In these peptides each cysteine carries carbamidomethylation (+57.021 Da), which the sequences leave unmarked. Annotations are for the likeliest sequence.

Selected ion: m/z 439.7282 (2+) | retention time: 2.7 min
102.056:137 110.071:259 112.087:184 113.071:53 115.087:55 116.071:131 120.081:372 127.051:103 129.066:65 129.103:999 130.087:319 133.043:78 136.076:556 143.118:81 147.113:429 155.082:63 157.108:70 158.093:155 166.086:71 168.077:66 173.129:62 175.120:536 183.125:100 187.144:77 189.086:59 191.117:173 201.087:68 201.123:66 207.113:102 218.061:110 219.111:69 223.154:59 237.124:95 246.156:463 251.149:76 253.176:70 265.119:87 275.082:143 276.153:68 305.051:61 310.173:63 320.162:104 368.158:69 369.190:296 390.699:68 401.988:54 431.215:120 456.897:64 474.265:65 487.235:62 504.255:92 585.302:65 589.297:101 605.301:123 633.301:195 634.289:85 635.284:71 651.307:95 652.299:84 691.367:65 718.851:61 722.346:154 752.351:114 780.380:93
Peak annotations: 175.120 y1 +R | 246.156 y2 +A | 651.307 y5 +FEE | 722.346 y6 +A | 504.255 b4 | 633.301 b5 +E | 157.108 y1-H2O | 158.093 y1-NH3 | 634.289 y5-NH3 | 487.235 b4-NH3 | 605.301 a5 | 431.215 prec-NH3(2+) | 102.056 Imm-E | 112.087 Imm-R-NH3 | 120.081 Imm-F | 635.284 y5-NH3 13C
Interpretation: RAFEEAR (favoured, 75%); alternatively RFAEEAR (outside chance, 15%); alternatively RSYPEAR (outside chance, 5%)
Measured neutral mass: 877.442 Da

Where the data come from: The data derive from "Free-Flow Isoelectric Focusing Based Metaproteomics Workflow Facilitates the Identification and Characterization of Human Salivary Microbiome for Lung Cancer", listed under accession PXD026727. The digestion used trypsin. MS/MS on Q Exactive Plus, fragmentation by HCD.